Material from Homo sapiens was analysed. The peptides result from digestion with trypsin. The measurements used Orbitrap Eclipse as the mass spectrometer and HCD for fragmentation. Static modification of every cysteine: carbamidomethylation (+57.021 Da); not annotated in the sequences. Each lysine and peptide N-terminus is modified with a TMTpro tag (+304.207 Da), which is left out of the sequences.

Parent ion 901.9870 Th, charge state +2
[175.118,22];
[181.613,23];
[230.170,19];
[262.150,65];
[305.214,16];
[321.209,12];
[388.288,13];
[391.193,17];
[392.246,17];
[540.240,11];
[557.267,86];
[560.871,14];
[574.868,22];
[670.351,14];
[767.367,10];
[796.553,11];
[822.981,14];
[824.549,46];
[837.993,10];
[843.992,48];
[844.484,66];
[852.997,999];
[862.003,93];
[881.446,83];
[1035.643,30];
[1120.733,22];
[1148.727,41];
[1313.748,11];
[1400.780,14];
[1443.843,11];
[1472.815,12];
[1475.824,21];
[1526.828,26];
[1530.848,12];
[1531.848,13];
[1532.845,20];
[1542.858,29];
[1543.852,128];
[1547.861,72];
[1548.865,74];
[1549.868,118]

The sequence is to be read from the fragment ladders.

For the precursor at m/z 901.9870 in charge state 2+, the neutral mass is 1801.959 Da.

Start at 19.018 (water plus a proton) and follow the y series from the C-terminus:
y1 175.118: +156.100 = R
y2 262.150: +87.032 = S
y3 391.193: +129.043 = E
Between the last y ion and the whole peptide (MH+): 1411.77 = a gap, left open

b ladder as read from the N-terminus, with a proton (1.007) as the base:
b1 392.246: +391.239 = S with the terminal +304.21
b2 824.549: +432.303 = K(+304.21)
b4 1035.643: +211.094 = a gap that fits N + P (order open)
b5 1148.727: +113.084 = L/I

b 1148.727 plus y 391.193 differs from the neutral mass plus two protons by 264.05 = a gap, left open

Partial sequence: SK[211.094 Da]L[264.05 Da]ESR. L is written for L/I.

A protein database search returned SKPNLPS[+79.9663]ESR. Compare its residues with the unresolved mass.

PN weighs 211.096, for the gap of 211.094.
PS[+79.9663] weighs 264.051, for the gap of 264.05.
Calculated mass 1801.958 Da; observed 1801.959 Da.

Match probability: 0.99
Fragment annotation:
* 852.997 = precursor-H3PO4^2
* 557.267 = y5-H3PO4
* 881.446 = y8-H3PO4
* 262.150 = y2
* 824.549 = b2
* 1148.727 = b5
* 1035.643 = b4
* 175.118 = y1
* 1120.733 = a5
* 574.868 = b5^2
* 392.246 = b1
* 391.193 = y3
* 305.214 = cleaved tag
* 670.351 = y6-H3PO4
* 1313.748 = y9-H3PO4
* 796.553 = a2
* 1443.843 = b8-H3PO4